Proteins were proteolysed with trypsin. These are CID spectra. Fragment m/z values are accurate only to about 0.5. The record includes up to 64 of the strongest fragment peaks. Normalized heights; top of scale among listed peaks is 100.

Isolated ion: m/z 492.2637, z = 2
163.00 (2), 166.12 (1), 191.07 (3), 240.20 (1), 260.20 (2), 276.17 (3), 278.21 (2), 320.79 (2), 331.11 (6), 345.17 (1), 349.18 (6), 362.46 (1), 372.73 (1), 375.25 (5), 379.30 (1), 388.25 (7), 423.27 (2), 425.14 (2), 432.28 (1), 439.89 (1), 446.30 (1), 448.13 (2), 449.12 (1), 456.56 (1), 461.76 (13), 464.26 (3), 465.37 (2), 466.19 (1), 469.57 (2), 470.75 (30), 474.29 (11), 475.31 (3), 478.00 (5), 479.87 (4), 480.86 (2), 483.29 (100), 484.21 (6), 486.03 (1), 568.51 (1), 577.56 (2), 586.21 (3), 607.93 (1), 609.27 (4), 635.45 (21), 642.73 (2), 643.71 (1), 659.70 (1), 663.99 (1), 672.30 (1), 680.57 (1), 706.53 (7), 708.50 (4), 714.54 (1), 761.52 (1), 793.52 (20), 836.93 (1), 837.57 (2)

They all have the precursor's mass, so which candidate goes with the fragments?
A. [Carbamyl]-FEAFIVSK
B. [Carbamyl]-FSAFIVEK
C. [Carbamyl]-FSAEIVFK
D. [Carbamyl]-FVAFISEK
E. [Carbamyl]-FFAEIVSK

Answer: B

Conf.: 85%
Annotated peaks: precursor-H2O²⁺ (483.29) | y5 (635.45) | y7 (793.52) | y6 (706.53) | y7-H2O²⁺ (388.25) | b3-H2O (331.11) | b3 (349.18) | y3 (375.25) | b5 (609.27) | b6 (708.50) | y2 (276.17) | b1 (191.07) | b2 (278.21)